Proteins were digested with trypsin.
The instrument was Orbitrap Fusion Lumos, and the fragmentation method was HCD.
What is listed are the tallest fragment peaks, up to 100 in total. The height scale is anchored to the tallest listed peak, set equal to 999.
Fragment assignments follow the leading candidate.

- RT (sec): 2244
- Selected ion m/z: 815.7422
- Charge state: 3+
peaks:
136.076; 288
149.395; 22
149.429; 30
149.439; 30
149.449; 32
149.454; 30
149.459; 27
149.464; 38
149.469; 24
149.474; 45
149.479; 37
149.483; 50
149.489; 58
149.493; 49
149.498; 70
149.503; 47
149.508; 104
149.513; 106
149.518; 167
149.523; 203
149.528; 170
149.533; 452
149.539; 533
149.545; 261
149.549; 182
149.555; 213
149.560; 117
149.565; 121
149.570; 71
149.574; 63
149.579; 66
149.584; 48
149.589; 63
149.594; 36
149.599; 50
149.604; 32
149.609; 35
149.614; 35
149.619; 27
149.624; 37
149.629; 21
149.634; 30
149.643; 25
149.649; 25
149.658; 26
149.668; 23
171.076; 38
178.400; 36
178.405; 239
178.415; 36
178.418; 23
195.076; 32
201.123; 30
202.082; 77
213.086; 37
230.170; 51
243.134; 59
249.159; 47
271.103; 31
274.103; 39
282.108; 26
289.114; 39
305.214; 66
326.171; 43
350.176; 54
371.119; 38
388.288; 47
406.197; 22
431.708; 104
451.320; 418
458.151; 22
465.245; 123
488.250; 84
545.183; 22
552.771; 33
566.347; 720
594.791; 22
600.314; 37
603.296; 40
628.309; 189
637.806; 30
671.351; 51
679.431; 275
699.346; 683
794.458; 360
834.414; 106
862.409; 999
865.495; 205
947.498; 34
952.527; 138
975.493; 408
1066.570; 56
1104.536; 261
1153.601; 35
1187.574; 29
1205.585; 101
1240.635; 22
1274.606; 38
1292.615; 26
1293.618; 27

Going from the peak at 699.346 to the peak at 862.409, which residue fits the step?
A gap of 163.063 fits tyrosine (Y), residue mass 163.063.

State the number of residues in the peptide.
Peptide length = 16 residues.

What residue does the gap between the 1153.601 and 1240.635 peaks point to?
The spacing comes out at 87.034. That corresponds to serine (S), residue mass 87.032.

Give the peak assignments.
136.076 Y immonium
202.082 int. SN
243.134 int. IE
271.103 int. SSN-H2O
274.103 int. SAD
289.114 int. SSN
305.214 whole tag
406.197 int. YIE
451.320 y1
465.245 b1
566.347 y2
600.314 a2
628.309 b2
671.351 y10 2+
679.431 y3
699.346 b3
794.458 y4
834.414 a4
862.409 b4
865.495 y5
947.498 a5
952.527 y6
975.493 b5
1066.570 y7
1104.536 b6
1153.601 y8
1187.574 b7-H2O
1205.585 b7
1240.635 y9
1274.606 b8-H2O
1292.615 b8
1293.618 b8 M+1

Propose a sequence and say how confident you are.
(tmtpro)-C(cam)YAYIETSSNSADIDK(tmtpro) (confidence 99%)

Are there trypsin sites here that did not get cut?
It has none.

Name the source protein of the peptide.
Zinc finger ZZ-type and EF-hand domain-containing protein 1 (ZZEF1, O43149), residues 252 to 267.

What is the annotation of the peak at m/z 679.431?
The peak at m/z 679.431 is y3: the last 3 residues (IDK), charge 1+.

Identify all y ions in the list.
y1, y2, y3, y4, y5, y6, y7, y8, y9 and y10.